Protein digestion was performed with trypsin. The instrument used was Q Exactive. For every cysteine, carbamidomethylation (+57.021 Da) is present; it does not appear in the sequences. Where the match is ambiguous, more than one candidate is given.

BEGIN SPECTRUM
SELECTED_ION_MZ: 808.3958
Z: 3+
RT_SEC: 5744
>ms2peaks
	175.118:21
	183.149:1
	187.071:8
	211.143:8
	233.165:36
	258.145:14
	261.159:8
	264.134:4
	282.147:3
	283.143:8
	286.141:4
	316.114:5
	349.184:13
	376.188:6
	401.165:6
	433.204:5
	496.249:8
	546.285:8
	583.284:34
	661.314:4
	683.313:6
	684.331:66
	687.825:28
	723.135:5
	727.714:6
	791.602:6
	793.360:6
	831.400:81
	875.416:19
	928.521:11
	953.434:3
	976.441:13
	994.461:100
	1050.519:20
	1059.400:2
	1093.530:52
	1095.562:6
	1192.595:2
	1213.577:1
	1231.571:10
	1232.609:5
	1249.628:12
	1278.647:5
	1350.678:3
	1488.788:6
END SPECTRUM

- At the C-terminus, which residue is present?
  Arginine, R.

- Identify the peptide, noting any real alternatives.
  1. FLDGLDVDPTTGVVYFTSFSSR, 0.99

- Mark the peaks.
  175.118 [y1] | 233.165 [a2] | 258.145 [int. TGV] | 261.159 [b2] | 283.143 [y5-H2O^2+] | 286.141 [int. LDG] | 349.184 [y3] | 376.188 [b3] | 401.165 [int. DGLD] | 433.204 [b4] | 496.249 [y4] | 546.285 [b5] | 583.284 [y5] | 661.314 [b6] | 684.331 [y6] | 831.400 [y7] | 875.416 [b8] | 976.441 [y8-H2O] | 994.461 [y8] | 1093.530 [y9] | 1192.595 [y10] | 1213.577 [b12-H2O] | 1231.571 [b12] | 1232.609 [y11-NH3] | 1249.628 [y11] | 1350.678 [y12]

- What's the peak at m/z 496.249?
  The peak at m/z 496.249 is assigned to y4, which represents the last 4 residues (FSSR), charge 1+.

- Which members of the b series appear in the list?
  b2, b3, b4, b5, b6, b8 and b12.

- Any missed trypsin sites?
  None were missed.

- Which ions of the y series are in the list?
  y1, y3, y4, y5, y6, y7, y8, y9, y10, y11 and y12.